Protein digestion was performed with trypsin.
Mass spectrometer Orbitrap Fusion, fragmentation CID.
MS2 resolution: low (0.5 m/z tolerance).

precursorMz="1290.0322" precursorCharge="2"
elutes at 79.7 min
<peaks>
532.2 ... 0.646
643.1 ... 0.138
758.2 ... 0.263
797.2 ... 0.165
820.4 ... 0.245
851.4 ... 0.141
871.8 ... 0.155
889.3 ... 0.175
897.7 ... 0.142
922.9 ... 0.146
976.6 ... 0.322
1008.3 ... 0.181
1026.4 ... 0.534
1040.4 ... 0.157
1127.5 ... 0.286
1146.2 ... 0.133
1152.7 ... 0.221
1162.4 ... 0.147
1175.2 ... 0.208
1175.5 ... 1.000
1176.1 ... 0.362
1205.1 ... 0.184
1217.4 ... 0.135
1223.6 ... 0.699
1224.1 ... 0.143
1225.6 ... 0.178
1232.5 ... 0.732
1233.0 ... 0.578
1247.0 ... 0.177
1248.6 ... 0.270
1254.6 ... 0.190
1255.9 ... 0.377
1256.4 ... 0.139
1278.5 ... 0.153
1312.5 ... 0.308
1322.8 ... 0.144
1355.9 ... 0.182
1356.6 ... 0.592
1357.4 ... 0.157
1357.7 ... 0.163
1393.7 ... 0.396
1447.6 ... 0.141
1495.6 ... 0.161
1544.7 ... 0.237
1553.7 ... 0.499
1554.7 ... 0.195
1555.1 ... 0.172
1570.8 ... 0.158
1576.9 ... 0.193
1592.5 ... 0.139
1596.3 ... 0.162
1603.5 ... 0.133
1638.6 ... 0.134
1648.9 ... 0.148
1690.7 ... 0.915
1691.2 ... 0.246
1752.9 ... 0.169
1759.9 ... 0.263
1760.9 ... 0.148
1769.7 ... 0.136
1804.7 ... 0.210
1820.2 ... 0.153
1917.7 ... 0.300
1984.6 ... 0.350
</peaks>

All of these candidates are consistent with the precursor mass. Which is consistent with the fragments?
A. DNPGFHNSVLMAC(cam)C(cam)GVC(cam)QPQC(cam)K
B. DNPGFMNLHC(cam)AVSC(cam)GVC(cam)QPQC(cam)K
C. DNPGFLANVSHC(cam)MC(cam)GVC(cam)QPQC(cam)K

Answer: B (DNPGFMNLHC(cam)AVSC(cam)GVC(cam)QPQC(cam)K). Per candidate, the matched b and y ions number 8 for A, 17 for B and 10 for C.

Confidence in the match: firm
What each peak is:
* 532.2 = y4
* 820.4 = y6 +C(cam)Q
* 976.6 = y8 +GV
* 1223.6 = y10 +SC(cam)
* 1322.8 = y11 +V
* 1393.7 = y12 +A
* 1553.7 = y13 +C(cam)
* 1690.7 = y14 +H
* 1917.7 = y16 +NL
* 1175.5 = y20++
* 1232.5 = y21++ +N
* 889.3 = b8
* 1026.4 = b9 +H
* 1356.6 = b12 +C(cam)AV
* 1603.5 = b14 +SC(cam)
* 1759.9 = b16 +GV
* 758.2 = b7-H2O
* 1008.3 = b9-H2O
* 1357.4 = b12 iso1
* 1554.7 = y13 iso1
* 1760.9 = b16 iso1